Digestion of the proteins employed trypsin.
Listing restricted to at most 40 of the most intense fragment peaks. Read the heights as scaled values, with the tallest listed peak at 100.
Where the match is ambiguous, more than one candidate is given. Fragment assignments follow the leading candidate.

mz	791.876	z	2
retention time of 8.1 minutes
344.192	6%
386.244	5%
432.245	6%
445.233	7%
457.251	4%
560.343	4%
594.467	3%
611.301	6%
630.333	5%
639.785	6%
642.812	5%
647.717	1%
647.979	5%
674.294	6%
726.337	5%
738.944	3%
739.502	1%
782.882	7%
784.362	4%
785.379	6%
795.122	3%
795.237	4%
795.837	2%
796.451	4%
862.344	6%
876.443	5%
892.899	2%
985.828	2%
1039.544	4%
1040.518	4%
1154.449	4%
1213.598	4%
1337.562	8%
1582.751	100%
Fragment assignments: y4 (432.245); y5 +K (560.343); y9 (1039.544); b12 (1337.562); y13-H2O++ (726.337); p-H2O++ (782.882); p (1582.751)
Peptide candidates:
  LADEDMNSFKADVK (90%)
Elemental formula: C67H107N17O25S; Matched intensity: 55%; Bond coverage: 4 of 13; Neutral mass: 1581.737 Da; Order not fixed by the main ion series: L1-D5, M6-F9, A11-D12, V13-K14